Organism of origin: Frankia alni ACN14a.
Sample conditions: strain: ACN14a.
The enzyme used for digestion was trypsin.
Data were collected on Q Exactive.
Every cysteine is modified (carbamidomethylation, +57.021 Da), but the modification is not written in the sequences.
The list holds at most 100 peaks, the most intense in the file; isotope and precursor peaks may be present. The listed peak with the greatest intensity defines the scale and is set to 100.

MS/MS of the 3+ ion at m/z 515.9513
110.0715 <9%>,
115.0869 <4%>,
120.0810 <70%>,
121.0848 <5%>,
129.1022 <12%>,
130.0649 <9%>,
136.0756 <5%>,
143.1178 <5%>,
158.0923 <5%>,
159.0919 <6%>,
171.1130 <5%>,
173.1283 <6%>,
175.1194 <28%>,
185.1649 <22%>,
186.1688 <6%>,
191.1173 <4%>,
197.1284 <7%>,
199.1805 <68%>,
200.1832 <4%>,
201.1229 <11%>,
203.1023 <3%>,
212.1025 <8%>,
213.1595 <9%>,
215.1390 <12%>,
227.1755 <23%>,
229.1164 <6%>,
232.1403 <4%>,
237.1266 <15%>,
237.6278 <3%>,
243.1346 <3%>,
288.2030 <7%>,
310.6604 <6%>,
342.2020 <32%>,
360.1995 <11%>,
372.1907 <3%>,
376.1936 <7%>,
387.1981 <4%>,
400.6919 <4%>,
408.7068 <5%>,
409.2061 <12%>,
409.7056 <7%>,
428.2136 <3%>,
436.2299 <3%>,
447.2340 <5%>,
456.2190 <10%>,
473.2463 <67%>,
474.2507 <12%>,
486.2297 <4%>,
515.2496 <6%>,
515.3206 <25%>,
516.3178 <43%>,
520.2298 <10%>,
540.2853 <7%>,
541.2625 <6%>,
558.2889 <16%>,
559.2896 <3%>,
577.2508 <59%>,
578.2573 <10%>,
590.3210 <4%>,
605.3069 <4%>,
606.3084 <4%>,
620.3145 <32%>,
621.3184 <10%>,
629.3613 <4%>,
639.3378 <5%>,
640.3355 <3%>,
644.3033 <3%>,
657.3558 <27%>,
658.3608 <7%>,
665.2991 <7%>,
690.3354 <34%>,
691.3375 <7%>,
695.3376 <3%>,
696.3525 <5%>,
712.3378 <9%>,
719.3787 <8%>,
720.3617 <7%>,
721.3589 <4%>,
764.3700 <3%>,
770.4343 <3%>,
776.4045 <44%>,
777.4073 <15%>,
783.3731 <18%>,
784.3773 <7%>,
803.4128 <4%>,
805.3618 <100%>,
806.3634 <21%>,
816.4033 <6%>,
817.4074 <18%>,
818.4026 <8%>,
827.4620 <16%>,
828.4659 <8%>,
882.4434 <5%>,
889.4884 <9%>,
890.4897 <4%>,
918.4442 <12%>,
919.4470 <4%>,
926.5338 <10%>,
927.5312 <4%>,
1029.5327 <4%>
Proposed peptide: KTAEQVLGVFPNSR
Match confidence: very strong
Modifications: none
Formula: C68H112N20O21
Calculated monoisotopic mass: 1544.8311 Da
Precursor error: +0.6 ppm
Explained intensity: 36%
Bond coverage: 8 of 13
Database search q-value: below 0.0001
Protein match: Methyltransferase (FRAAL4831, Q0RGB6)
Species: Frankia alni
Precursor neutral mass: 1544.832 Da
Order taken from the database: K1-Q5, N12-S13
Ion assignments:
120.0810  imm(F)
121.0848  imm(F) iso1
158.0923  y1-NH3
175.1194  y1
237.1266  y4 2+
237.6278  y4 2+ iso1
310.6604  y5 2+
376.1936  y3
428.2136  AEQV internal
456.2190  y4-NH3
473.2463  y4
474.2507  y4 iso1
541.2625  b5-NH3
558.2889  b5
559.2896  b5 iso1
620.3145  y5
621.3184  y5 iso1
629.3613  a6
657.3558  b6
658.3608  b6 iso1
719.3787  y6
770.4343  b7
776.4045  y7
777.4073  y7 iso1
827.4620  b8
828.4659  b8 iso1
889.4884  y8
890.4897  y8 iso1
926.5338  b9
927.5312  b9 iso1
Probably co-isolated: ELFATTVAGDEVHR, 3+, precursor 515.60. Ions: b2 243.1346, y4 540.2853, y6 712.3378, y7 783.3731, y8 882.4434